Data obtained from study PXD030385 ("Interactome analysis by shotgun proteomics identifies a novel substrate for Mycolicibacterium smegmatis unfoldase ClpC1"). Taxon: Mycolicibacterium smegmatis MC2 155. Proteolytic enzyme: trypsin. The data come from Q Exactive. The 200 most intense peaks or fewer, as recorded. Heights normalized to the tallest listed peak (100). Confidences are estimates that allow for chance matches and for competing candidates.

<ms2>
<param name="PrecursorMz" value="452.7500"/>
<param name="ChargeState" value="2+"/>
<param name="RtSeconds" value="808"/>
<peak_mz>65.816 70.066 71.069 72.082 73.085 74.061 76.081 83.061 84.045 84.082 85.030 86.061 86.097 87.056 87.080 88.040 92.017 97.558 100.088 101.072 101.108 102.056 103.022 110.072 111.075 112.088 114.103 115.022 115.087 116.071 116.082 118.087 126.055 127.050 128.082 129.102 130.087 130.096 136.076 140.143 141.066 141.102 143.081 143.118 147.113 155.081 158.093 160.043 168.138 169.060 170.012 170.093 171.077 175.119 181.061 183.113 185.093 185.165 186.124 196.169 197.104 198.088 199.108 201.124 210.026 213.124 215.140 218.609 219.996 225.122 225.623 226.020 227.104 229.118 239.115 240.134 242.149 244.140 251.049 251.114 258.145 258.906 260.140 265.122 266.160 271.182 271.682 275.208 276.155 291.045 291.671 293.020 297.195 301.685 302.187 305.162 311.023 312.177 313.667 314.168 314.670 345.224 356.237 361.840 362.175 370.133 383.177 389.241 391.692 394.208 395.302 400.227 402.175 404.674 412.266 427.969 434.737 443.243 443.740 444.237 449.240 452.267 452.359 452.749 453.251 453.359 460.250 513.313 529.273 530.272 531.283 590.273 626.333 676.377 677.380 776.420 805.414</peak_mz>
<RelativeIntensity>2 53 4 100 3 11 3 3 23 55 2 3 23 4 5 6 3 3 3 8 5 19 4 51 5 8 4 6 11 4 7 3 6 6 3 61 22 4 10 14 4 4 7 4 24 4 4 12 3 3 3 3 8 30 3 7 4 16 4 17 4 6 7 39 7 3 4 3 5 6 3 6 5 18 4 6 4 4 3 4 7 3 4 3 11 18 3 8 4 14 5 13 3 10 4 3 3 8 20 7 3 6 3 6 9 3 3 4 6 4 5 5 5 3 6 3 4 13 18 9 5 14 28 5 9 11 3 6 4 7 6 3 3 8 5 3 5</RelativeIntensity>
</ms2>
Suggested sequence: VEYTHKK (confidence 99%)
Elemental formula: C41H65N11O12 | Protein match: Elongation factor G (fusA, A4ZHU4) | Residues: 498-504 | Measured neutral mass: 903.485 Da | Order taken from the database: none
Annotated peaks: 72.082 is imm. V; 73.085 is imm. V iso1; 74.061 is imm. T; 84.045 is imm. E-H2O; 84.082 is imm. K-NH3; 101.108 is imm. K; 102.056 is imm. E; 110.072 is imm. H; 111.075 is imm. H iso1; 129.102 is y1-H2O; 130.087 is y1-NH3; 136.076 is imm. Y; 147.113 is y1; 201.124 is a2; 229.118 is b2; 275.208 is y2; 394.208 is y6-H2O^2; 402.175 is int. YTH; 412.266 is y3; 443.740 is prec-H2O^2; 444.237 is prec-H2O^2 iso1; 452.749 is prec^2; 513.313 is y4; 530.272 is int. YTHK; 676.377 is y5; 677.380 is y5 iso1; 805.414 is y6